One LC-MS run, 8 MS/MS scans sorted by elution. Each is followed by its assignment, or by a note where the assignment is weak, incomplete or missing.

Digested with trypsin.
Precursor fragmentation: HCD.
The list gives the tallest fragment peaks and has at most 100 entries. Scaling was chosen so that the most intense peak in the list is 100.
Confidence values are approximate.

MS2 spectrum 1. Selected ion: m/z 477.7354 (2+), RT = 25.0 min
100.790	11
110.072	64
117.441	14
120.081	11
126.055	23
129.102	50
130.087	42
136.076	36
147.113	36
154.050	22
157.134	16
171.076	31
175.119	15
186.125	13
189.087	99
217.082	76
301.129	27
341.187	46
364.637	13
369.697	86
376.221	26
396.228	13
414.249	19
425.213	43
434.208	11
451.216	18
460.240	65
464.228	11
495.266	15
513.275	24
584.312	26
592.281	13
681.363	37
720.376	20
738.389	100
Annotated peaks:
y(1) +K: 147.113
y(4) +TGA: 376.221
y(5) +H: 513.275
y(6) +A: 584.312
y(7) +P: 681.363
y(7)(2+): 341.187
y(8) +G: 738.389
y(8)(2+): 369.697
b(2) +SE: 217.082
y(1)-H2O: 129.102
y(1)-NH3: 130.087
y(5)-H2O: 495.266
y(8)-H2O: 720.376
y(9)-H2O(2+): 425.213
a(2): 189.087
int PAHTG: 464.228
immonium H: 110.072
Putative peptide: SEGPAHTGAK
Confidence in the match: very high
Competing matches: none
Precursor mass error: -0.4 ppm | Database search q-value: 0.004 | Residues whose order the peaks leave open: S1-E2, T7-A9

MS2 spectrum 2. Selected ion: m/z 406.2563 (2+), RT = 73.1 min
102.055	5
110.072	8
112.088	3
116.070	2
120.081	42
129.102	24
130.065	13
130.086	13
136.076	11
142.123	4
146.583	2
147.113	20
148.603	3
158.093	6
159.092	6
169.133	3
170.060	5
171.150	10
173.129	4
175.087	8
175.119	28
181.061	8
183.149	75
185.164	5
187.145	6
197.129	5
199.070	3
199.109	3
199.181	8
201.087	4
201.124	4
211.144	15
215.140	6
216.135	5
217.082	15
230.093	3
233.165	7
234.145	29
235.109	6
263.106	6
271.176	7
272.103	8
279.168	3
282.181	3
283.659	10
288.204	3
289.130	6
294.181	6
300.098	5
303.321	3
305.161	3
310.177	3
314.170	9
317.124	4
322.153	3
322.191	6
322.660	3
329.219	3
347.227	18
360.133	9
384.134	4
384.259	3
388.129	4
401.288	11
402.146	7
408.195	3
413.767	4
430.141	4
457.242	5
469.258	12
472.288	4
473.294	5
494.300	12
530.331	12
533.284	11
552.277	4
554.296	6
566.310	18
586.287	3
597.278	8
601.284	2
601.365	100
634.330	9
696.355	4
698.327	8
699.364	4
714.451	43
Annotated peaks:
y(1) +R: 175.119
y(2) +I: 288.204
y(3) +I: 401.288
y(4) +E: 530.331
y(5) +A: 601.365
y(6) +I: 714.451
b(2) +PI: 211.144
b(3) +A: 282.181
y(1)-NH3: 158.093
y(2)-NH3: 271.176
y(3)-NH3: 384.259
a(2): 183.149
int IAE: 314.170
immonium E: 102.055
immonium R-NH3: 112.088
Putative peptide: PIAEIIR
Confidence in the match: very high
Competing matches: none
Precursor mass error: +2.1 ppm | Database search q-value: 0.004 | Residues whose order the peaks leave open: none

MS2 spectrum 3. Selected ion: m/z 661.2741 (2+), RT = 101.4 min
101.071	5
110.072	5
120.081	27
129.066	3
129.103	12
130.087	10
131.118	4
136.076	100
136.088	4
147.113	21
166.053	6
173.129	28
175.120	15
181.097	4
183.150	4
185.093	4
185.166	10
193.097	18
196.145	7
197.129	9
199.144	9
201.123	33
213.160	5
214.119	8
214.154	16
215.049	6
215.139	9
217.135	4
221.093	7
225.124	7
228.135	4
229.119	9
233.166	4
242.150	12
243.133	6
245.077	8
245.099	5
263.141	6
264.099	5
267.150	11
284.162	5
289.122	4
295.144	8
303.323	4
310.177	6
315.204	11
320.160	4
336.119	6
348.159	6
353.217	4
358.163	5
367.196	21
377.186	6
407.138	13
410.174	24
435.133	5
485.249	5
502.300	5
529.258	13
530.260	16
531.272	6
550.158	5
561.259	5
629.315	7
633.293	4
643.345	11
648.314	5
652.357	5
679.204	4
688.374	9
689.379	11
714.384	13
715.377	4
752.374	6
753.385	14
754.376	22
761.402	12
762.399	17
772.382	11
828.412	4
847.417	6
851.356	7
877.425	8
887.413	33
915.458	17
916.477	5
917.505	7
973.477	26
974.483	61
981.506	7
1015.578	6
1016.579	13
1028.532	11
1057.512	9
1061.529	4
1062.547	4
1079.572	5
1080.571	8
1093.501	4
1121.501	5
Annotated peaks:
y(1) +K: 147.113
y(2) +Y: 310.177
y(3) +G: 367.196
y(4) +Y: 530.260
y(5) +L: 643.345
y(6) +E: 772.382
y(7) +D: 887.413
b(2) +C(pyrocam)A: 215.049
b(4) +GY: 435.133
b(5) +D: 550.158
b(6) +E: 679.204
y(1)-H2O: 129.103
y(1)-NH3: 130.087
y(6)-H2O: 754.376
a(4): 407.138
int GYD: 336.119
int DEL: 358.163
immonium Y: 136.076
Putative peptide: C(pyrocam)AGYDELYGYK
Confidence in the match: moderate
Competing matches: none

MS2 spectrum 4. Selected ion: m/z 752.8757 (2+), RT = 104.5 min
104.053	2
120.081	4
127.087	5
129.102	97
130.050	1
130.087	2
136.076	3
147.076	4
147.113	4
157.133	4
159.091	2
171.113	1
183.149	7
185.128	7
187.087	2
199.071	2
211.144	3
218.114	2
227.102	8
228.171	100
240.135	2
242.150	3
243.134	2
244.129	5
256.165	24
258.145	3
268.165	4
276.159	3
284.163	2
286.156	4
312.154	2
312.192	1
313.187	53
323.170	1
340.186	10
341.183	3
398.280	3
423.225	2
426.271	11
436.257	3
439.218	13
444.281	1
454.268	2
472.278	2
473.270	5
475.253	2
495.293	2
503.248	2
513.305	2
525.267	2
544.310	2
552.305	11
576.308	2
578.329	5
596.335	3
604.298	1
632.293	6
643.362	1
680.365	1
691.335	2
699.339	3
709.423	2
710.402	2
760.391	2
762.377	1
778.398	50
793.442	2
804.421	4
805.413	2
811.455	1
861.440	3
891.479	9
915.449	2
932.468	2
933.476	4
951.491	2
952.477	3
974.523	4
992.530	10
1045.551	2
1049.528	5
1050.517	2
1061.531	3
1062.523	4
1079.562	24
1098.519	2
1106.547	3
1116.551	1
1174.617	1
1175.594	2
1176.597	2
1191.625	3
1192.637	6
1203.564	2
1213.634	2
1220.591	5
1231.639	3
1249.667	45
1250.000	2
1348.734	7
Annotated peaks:
y(5): 576.308
y(6) +D: 691.335
y(7) +L: 804.421
y(8) +Q(deam): 933.476
y(9) +E: 1062.523
y(10) +L: 1175.594
y(8)-H2O: 915.449
b(2)-H2O: 199.071
b(3)-H2O: 312.154
y(10)+i: 1176.597
Putative peptide: ESLLEQ(deam)LDLSNSR
Confidence in the match: low
Competing matches: none

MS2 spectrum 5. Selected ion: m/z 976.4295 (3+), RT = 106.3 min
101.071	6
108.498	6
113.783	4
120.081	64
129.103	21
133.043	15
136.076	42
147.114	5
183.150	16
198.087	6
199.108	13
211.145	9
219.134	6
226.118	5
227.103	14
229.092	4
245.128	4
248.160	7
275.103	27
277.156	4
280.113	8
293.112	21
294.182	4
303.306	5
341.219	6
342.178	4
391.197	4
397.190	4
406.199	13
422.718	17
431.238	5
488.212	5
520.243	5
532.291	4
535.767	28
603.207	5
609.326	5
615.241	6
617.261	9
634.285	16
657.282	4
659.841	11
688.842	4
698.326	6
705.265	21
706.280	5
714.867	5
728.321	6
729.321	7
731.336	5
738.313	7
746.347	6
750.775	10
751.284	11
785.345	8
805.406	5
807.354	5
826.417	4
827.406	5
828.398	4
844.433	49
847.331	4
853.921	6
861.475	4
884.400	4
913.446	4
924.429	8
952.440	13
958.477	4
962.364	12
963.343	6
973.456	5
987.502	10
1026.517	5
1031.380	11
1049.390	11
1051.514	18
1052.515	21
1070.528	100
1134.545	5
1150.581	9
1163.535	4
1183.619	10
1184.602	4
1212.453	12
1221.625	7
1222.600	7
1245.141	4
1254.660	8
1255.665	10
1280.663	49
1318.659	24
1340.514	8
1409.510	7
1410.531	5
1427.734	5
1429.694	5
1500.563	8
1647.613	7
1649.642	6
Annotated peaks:
y(1) +K: 147.114
y(2) +F: 294.182
y(3) +H: 431.238
y(4) +T: 532.291
y(7) +PSQ: 844.433
y(7)(2+): 422.718
y(9) +PE: 1070.528
y(9)(2+): 535.767
y(10) +L: 1183.619
y(11) +P: 1280.663
y(12) +F: 1427.734
b(5): 603.207
b(7) +PF: 847.331
b(8) +D: 962.364
b(9) +S: 1049.390
b(10) +Y: 1212.453
b(11) +Q: 1340.514
b(12) +C(cam): 1500.563
b(12)(2+): 750.775
b(13) +F: 1647.613
y(1)-H2O: 129.103
y(2)-NH3: 277.156
y(7)-H2O: 826.417
y(7)-NH3: 827.406
y(9)-H2O: 1052.515
b(9)-H2O: 1031.380
int PL-CO: 183.150
int PE-CO: 199.108
int PL: 211.145
int PE: 227.103
int PF: 245.128
int PSQTHF: 698.326
int PFDSYQ: 738.313
immonium Q: 101.071
immonium F: 120.081
immonium C(cam): 133.043
immonium Y: 136.076
Putative peptide: C(pyrocam)DTDKPFDSYQC(cam)FPLPEPSQTHFK
Confidence in the match: moderate
Competing matches: none

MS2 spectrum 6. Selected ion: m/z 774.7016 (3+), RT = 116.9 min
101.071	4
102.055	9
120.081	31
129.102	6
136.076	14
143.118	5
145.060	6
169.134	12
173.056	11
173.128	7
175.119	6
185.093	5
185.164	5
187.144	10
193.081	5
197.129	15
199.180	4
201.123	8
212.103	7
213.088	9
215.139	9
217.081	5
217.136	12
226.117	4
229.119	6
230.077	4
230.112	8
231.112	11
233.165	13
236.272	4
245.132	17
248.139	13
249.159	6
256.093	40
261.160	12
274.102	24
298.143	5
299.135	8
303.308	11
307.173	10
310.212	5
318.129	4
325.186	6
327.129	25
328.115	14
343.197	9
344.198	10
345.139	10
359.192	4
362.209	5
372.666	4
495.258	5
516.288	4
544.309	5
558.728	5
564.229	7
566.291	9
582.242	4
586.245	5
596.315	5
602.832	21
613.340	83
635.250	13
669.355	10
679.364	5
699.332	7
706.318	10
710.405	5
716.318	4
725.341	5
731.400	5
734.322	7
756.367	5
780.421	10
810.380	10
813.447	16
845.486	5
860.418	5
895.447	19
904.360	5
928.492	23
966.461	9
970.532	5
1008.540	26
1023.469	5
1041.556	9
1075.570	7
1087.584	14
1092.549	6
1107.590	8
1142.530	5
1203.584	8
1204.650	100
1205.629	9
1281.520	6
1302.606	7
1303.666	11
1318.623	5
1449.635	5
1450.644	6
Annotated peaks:
y(1) +R: 175.119
y(4) +NIN: 516.288
y(5) +P: 613.340
y(5)(2+): 307.173
y(7) +SL: 813.447
y(8) +D: 928.492
y(9) +I: 1041.556
b(2) +FI: 261.160
b(8): 904.360
b(11) +FTE: 1281.520
y(5)-NH3: 596.315
a(2): 233.165
int LPN: 325.186
int DNP: 327.129
int PDD: 328.115
immonium E: 102.055
immonium F: 120.081
Putative peptide: FISDNPDDFTEIDSLPNINR
Confidence in the match: high
Competing matches: none
Precursor mass error: +0.8 ppm | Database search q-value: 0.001 | Residues whose order the peaks leave open: F1-I2, S3-D8, F9-E11, S14-L15, N17-N19

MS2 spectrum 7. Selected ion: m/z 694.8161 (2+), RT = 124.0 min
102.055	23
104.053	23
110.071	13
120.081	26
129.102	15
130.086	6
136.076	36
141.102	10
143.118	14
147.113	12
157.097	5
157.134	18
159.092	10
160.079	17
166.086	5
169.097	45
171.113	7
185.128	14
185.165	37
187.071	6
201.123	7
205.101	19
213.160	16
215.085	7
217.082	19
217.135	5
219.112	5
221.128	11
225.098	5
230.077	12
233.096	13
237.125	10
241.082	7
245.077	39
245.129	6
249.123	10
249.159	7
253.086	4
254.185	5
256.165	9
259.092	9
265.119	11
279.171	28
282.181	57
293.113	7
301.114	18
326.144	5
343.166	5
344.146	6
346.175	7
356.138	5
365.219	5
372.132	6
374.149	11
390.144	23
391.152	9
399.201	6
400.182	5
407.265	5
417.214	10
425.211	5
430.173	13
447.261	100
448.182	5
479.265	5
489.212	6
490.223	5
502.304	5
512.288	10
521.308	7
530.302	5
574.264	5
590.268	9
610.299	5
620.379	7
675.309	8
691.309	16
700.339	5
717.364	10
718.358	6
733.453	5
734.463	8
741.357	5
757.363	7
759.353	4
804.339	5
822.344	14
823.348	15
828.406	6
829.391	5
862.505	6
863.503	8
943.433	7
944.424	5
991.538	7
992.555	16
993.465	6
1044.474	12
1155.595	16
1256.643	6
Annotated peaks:
y(1) +K: 147.113
y(3) +AF: 365.219
y(4) +N: 479.265
y(5) +M: 610.299
y(6) +F: 757.363
y(7) +A: 828.406
y(8) +D: 943.433
y(9) +T: 1044.474
b(2) +DE: 245.077
b(3) +V: 344.146
y(1)-H2O: 129.102
y(1)-NH3: 130.086
a(2): 217.082
immonium E: 102.055
immonium M: 104.053
immonium F: 120.081
Putative peptide: DEVTDAFMNAFK selected as M+1
Confidence in the match: high
Competing matches: none
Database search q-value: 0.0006 | Residues whose order the peaks leave open: D1-E2, A10-F11

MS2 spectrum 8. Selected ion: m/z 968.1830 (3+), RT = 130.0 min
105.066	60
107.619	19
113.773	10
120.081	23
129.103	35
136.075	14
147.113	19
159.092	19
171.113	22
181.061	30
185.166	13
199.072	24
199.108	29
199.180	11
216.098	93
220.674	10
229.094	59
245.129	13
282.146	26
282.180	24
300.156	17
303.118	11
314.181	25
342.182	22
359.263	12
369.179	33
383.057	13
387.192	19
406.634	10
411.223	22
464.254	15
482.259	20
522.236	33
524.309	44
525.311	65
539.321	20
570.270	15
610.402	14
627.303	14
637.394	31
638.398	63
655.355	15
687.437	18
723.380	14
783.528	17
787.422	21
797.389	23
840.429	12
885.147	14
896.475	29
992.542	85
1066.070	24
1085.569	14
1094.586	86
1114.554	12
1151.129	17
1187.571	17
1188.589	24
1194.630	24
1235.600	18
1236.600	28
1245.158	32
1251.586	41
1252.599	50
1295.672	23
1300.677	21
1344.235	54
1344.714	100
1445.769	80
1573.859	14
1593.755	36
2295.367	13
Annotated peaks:
y(1) +K: 147.113
y(3) +LV: 359.263
y(6) +LSQ: 687.437
y(13): 1445.769
y(13)(2+): 723.380
y(14) +K: 1573.859
y(14)(2+): 787.422
y(18)(2+): 992.542
y(19)(2+) +F: 1066.070
y(20)(2+) +G: 1094.586
y(21)(2+) +I: 1151.129
y(22)(2+) +S: 1194.630
y(23)(2+) +T: 1245.158
y(24)(2+) +T: 1295.672
y(25)(2+) +P: 1344.235
y(25)(3+): 896.475
b(2) +SQ: 216.098
y(1)-H2O: 129.103
y(20)-H2O(2+): 1085.569
b(2)-NH3: 199.072
int PTT-H2O: 282.146
int PAL: 282.180
int PTT: 300.156
int PALE: 411.223
int PALEK: 539.321
immonium F: 120.081
Putative peptide: SQPTTSIGFPALEKPLGDFNDLSQLVK
Confidence in the match: very high
Competing matches: none
Precursor mass error: +5.1 ppm | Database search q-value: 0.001 | Residues whose order the peaks leave open: S1-Q2, P10-E13, P15-D21, L22-Q24, L25-V26